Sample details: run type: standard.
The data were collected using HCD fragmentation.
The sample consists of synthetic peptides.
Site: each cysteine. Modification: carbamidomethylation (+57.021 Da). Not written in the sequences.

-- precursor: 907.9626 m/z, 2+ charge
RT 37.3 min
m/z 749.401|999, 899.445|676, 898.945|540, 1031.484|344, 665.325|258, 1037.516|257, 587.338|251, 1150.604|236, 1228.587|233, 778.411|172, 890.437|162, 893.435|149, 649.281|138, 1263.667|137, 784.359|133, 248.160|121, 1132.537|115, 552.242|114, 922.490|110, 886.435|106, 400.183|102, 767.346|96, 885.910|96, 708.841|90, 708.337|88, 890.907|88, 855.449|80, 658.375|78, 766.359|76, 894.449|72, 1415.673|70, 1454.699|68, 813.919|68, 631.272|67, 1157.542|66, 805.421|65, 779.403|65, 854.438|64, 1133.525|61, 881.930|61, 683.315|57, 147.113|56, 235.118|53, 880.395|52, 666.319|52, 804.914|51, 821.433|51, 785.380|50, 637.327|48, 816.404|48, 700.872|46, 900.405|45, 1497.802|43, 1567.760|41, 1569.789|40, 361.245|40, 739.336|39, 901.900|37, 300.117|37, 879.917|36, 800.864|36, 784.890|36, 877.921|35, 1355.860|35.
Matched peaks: y13++ 749.401, precursor-NH3++ 899.445, precursor-H2O++ 898.945, b6+ 665.325, y9+ 1037.516, y5+ 587.338, y10+ 1150.604, b11+ 1228.587, b7+ 778.411, b8+ 893.435, y11+ 1263.667, y2+ 248.160, b5+ 552.242, y8+ 922.490, y15-H2O++ 855.449, y6+ 658.375, b13+ 1454.699, y14++ 813.919, b10+ 1157.542, y14-H2O++ isotope 805.421, y1+ 147.113, internal PH 235.118, y14-H2O++ 804.914, y7+ 821.433, a6+ 637.327, y12++ 700.872, y13+ 1497.802, b14+ 1567.760, y3+ 361.245, b3-H2O+ 300.117
Potential peptides:
#1 STEPHLLDTYAPEITK [confident, 99%]
Modified residues: none
Molecular formula: C81H127N19O28
Matched intensity: 66%
Bonds covered: 13 of 15